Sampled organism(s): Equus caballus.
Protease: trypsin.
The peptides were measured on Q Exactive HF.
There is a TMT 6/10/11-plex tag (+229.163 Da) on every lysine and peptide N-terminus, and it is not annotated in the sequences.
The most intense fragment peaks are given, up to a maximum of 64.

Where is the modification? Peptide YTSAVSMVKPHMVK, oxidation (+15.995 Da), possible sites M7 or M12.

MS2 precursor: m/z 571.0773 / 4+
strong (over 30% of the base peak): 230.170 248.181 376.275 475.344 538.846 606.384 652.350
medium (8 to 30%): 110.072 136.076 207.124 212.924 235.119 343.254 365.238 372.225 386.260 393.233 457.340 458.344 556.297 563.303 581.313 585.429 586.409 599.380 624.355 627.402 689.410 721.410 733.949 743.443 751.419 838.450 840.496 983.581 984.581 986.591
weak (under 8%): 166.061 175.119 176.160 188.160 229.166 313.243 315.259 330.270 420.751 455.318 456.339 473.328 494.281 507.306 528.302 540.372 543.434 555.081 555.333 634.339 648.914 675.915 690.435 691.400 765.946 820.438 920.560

The observation of y3 at 606.384, y4 at 743.443 and y5 at 840.496 is consistent with M7 and inconsistent with M12. Result: site M7, YTSAVSM[Oxidation]VKPHMVK.

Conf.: 0.99
Fragment matches: 110.072 is Imm-H | 136.076 is Imm-Y | 207.124 is PH-CO internal | 230.170 is intact tag | 235.119 is PH internal | 365.238 is a1 | 372.225 is y4++ | 376.275 is y1 | 393.233 is b1 | 420.751 is y5++ | 455.318 is KP internal | 457.340 is y2-H2O | 475.344 is y2 | 494.281 is b2 | 555.081 is precursor-CH4SO++++ | 555.333 is precursor-CH4SO++++ isotope | 563.303 is b3-H2O | 581.313 is b3 | 599.380 is y6++ | 606.384 is y3 | 624.355 is a4 | 634.339 is b4-H2O | 648.914 is y7++ | 652.350 is b4 | 691.400 is SM[Oxidation]VK internal | 721.410 is b9++ | 733.949 is y9-CH4SO++ | 743.443 is y4 | 751.419 is b5 | 765.946 is y9++ | 820.438 is b6-H2O | 838.450 is b6 | 840.496 is y5